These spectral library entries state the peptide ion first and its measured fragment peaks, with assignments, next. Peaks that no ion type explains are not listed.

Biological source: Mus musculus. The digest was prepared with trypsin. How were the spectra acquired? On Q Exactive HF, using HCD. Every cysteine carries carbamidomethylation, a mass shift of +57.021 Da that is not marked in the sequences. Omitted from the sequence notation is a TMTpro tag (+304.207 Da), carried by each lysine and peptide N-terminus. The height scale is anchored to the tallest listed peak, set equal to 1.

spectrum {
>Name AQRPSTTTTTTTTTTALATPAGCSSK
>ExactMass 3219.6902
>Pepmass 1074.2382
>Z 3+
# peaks
185.09=0.12 = int PS
305.21=0.38 = intact tag
451.32=0.66 = y1
505.77=0.16 = y7^2
538.35=0.52 = y2
625.38=0.51 = y3
675.37=0.20 = b10^2
716.89=0.25 = b11-18^2
725.89=0.29 = b11^2
776.42=0.37 = b12^2
785.41=0.21 = y4
817.94=0.50 = b13-18^2
826.94=0.31 = b13^2
842.44=0.52 = y5
868.46=0.47 = b14-18^2
877.46=0.14 = b14^2
913.48=0.20 = y6
918.99=0.48 = b15-18^2
954.50=0.32 = b16-18^2
963.51=0.15 = b16^2
1010.53=1.00 = y7
1111.58=0.21 = y8
1182.61=0.15 = y9
}
ID confidence: high, 99%